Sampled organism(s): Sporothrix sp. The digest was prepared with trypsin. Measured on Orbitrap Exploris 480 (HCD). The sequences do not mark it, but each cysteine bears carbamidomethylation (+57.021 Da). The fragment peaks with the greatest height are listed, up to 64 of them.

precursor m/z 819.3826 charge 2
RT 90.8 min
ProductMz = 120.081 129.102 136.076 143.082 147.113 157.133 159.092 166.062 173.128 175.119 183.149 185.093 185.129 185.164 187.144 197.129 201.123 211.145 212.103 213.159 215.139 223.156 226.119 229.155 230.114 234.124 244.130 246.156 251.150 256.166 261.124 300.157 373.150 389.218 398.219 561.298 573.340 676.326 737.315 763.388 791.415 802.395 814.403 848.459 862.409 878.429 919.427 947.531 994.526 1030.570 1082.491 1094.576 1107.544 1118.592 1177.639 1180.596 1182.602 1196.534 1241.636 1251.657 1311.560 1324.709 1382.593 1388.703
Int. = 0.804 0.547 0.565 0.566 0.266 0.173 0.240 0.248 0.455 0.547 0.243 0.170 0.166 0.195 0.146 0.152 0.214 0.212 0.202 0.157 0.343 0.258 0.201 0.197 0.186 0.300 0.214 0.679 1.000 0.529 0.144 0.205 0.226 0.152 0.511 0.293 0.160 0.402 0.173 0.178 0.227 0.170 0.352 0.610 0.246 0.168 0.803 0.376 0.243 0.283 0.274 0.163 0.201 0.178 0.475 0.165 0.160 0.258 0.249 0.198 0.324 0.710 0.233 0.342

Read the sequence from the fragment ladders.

For precursor m/z 819.3826 and charge 2+: neutral mass 1636.751 Da.

We read the y series from the C-terminus, starting from water plus a proton (19.018):
y1 175.119: +156.101 = R
y2 246.156: +71.037 = A
y? 561.298: +315.142 = a stretch that the mass alone does not identify
y? 676.326: +115.028 = D
y? 862.409: +186.083 = W
y? 919.427: +57.018 = G
y? 1082.491: +163.064 = Y
y? 1196.534: +114.043 = N
y? 1311.560: +115.026 = D
y? 1382.593: +71.033 = A
Interval from the last y ion to the full peptide (MH+): 255.16 = a gap that may be R + V (this step gives no order)

b ions in order from the N-terminus, measured from a proton (1.007):
b? 143.082: +142.075 = a mass that would fit A + A
b? 256.166: +113.084 = L/I

These singly charged ions give only part of the sequence: {142.075}LADNYGWD{315.142}AR. Mass does not tell L from I, so L stands for either.

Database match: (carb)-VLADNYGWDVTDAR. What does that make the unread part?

Gap 142.075 -> (carb)-V (142.074)
Gap 315.142 -> VTD (315.143)
Whole peptide: calculated 1636.748 Da, measured 1636.751.

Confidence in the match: fairly high
Fragment annotation: y8 919.43, y2 246.16, b1 143.08, imm Y 136.08, y1 175.12, b2 256.17, y6 676.33, y11 1311.56, y5 561.30, y9 1082.49, y10 1196.53, y7 862.41, imm W 159.09, y12 1382.59, int(LAD) 300.16